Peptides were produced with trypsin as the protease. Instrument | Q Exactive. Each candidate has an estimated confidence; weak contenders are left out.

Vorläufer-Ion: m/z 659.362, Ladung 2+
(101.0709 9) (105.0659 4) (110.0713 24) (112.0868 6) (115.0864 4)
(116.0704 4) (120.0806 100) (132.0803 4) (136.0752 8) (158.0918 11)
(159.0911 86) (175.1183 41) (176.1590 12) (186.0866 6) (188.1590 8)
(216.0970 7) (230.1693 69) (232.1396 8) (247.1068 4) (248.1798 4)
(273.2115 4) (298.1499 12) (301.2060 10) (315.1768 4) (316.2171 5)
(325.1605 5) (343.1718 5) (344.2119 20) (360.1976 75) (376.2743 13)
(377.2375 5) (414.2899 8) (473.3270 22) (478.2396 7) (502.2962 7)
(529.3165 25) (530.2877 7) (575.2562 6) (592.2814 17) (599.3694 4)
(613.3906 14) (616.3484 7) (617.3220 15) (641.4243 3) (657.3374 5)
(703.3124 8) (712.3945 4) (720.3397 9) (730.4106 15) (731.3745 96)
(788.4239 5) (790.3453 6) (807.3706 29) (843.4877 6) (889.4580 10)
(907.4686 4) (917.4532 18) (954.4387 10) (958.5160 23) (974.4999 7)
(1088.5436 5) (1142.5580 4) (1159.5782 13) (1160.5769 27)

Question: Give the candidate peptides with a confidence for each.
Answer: [+229.1629]-NWSLLDGQR (confidence 99%)

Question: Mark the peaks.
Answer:
159.0911: imm(W)
360.1976: y3
230.1693: tag ion
175.1183: y1
958.5160: b6
344.2119: b1
617.3220: b3
730.4106: b4
158.0918: y1-NH3
101.0709: imm(Q)
974.4999: y8
502.2962: a2
530.2877: b2
112.0868: imm(R-NH3)
843.4877: b5
788.4239: y7
316.2171: a1
343.1718: y3-NH3
712.3945: b4-H2O

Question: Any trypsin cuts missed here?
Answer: No missed sites.

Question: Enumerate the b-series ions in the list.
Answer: b1, b2, b3, b4, b5 and b6.